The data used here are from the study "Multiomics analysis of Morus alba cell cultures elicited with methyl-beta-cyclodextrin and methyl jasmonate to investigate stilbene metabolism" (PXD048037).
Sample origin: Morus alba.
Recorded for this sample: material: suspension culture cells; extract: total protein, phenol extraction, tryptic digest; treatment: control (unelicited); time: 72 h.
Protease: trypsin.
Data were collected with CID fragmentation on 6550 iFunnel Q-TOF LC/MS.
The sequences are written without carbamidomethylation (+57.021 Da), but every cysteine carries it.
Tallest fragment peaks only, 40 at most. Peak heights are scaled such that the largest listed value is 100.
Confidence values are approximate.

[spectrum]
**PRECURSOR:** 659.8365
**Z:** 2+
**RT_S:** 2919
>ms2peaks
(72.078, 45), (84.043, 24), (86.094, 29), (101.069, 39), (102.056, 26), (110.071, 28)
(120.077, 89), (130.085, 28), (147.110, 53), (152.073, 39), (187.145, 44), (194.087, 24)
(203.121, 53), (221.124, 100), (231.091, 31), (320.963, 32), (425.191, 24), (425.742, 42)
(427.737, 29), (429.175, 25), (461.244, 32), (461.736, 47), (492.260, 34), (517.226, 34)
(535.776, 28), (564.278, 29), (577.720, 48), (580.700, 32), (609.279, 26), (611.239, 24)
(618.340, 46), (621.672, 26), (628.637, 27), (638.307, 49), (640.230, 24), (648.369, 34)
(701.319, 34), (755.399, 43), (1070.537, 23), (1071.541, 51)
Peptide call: TFSDLHTEAGLK
Certainty: 0.80
Other contenders: none found
Observed mass: 1317.658 Da
Matched peaks:
imm(E-H2O) 84.04
imm(L/I) 86.09
imm(E) 102.06
imm(H) 110.07
imm(F) 120.08
y1-NH3 130.09
y1 147.11
a2 221.12
y8-H2O²⁺ 425.74
y9²⁺ 492.26
y10²⁺ 535.78
y6 618.34
b6 701.32
y7 755.40
y10 1070.54